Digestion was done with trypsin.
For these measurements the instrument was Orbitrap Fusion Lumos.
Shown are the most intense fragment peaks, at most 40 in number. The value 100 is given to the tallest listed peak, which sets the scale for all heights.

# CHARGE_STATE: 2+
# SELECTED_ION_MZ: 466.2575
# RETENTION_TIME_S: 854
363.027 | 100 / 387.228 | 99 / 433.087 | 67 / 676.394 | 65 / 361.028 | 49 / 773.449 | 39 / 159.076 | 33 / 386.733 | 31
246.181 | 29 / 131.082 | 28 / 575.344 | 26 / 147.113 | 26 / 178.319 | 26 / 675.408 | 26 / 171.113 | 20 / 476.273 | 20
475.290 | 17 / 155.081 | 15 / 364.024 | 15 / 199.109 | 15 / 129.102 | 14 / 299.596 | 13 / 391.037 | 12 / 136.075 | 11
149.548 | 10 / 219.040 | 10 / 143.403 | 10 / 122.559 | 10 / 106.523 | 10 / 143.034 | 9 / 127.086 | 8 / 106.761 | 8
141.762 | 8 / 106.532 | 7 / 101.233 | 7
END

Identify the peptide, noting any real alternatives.
TGPTVTQ(deam)VK
Reliability: 0.95
Other contenders: nothing close

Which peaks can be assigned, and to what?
{"GP-CO internal": 127.09, "y1-H2O": 129.10, "a2": 131.08, "y1": 147.11, "GP internal": 155.08, "b2": 159.08, "PT-CO internal": 171.11, "PT internal": 199.11, "y2": 246.18, "y7²⁺": 387.23, "y4": 476.27, "y5": 575.34, "y6": 676.39, "y7": 773.45}

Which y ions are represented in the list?
y1, y2, y4, y5, y6 and y7.

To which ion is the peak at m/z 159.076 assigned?
Peak m/z 159.076 -> b2: the first 2 residues (TG), charge 1+.

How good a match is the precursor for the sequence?
The mass error is -1.9 ppm, as the calculated m/z is 466.2584.